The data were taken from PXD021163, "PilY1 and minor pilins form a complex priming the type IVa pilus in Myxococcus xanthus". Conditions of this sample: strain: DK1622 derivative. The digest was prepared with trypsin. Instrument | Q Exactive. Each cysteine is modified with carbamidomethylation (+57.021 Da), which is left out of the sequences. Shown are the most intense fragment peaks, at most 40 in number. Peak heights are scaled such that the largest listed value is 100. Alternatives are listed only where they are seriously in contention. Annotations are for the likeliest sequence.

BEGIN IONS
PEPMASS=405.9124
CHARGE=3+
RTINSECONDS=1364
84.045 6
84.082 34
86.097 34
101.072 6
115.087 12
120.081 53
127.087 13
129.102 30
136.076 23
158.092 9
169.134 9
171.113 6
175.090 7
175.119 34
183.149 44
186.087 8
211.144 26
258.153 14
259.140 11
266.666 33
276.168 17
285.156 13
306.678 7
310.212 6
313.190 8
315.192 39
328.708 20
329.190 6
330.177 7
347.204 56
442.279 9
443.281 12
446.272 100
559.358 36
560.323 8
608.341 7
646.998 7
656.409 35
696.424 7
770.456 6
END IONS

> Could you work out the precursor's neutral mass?
Result 1214.715 Da; calc: (m/z − 1.00728) × 3.

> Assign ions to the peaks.
84.045 is immonium Q-NH3; 84.082 is immonium K-NH3; 86.097 is immonium L/I; 101.072 is immonium Q; 120.081 is immonium F; 158.092 is y1-NH3; 171.113 is internal VA; 175.119 is y1; 183.149 is internal PL-CO; 186.087 is internal QG; 211.144 is internal PL; 276.168 is b2; 285.156 is internal QGV; 310.212 is internal VPL; 328.708 is y6++; 329.190 is b6++; 330.177 is y3-NH3; 347.204 is y3; 446.272 is y4; 559.358 is y5; 560.323 is b5; 656.409 is y6; 770.456 is b7

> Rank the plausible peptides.
FKQGVPLVATR 99%

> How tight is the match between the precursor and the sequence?
The calculated value is m/z 405.9118, and the resulting error is +1.5 ppm.

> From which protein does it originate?
Cell surface protein (MXAN_4442, Q1D410), residues 472 to 482.

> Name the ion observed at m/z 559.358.
The peak at m/z 559.358 comes from y5, that is, the last 5 residues (LVATR), charge 1+.